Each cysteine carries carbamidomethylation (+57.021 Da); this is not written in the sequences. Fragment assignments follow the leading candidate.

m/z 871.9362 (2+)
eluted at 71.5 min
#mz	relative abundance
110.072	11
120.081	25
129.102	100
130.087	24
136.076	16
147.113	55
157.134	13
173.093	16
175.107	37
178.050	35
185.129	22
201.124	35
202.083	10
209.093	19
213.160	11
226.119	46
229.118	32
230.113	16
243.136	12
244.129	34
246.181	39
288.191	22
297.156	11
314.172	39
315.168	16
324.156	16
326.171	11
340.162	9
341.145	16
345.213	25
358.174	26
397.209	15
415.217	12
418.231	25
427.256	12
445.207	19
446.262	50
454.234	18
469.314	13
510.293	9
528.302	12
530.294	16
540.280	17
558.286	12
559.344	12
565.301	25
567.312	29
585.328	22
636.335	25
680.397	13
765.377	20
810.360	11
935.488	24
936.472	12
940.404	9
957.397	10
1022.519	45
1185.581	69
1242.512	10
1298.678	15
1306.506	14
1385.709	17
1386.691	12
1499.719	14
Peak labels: 147.113 is y1 | 246.181 is y2 | 418.231 is y4 | 565.301 is y5 | 636.335 is y6 | 765.377 is y7 | 935.488 is y9 | 1022.519 is y10 | 1185.581 is y11 | 1298.678 is y12 | 1385.709 is y13 | 1499.719 is y14 | 244.129 is b2 | 358.174 is b3 | 445.207 is b4 | 558.286 is b5 | 129.102 is y1-H2O | 130.087 is y1-NH3 | 226.119 is b2-H2O | 340.162 is b3-H2O | 341.145 is b3-NH3 | 540.280 is b5-H2O | 530.294 is a5 | 201.124 is internal-SI | 202.083 is internal-NS | 243.136 is internal-LE | 297.156 is internal-NSI-H2O | 314.172 is internal-LEA | 315.168 is internal-NSI | 120.081 is imm(F) | 136.076 is imm(Y)
ID: DKNSIYSGLEAFGDVK, probability 0.99
Modifications: none
Formula: C77H119N19O27
Mass error: +3.2 ppm
Backbone bonds with an ion: 12 of 15
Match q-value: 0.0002
Source protein: Hydroxymethylglutaryl-CoA synthase, cytoplasmic (HMGCS1, Q01581)
Location: 290-305
Protein's organism: Homo sapiens
Precursor neutral mass: 1741.858 Da

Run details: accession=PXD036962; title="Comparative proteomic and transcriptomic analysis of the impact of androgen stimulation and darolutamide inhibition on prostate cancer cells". organism=Homo sapiens. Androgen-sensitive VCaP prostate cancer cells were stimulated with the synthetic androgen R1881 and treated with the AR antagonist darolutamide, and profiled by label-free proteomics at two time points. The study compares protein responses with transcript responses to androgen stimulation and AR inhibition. Protein digestion was performed with trypsin. Spectra were recorded on Q Exactive Plus using HCD fragmentation.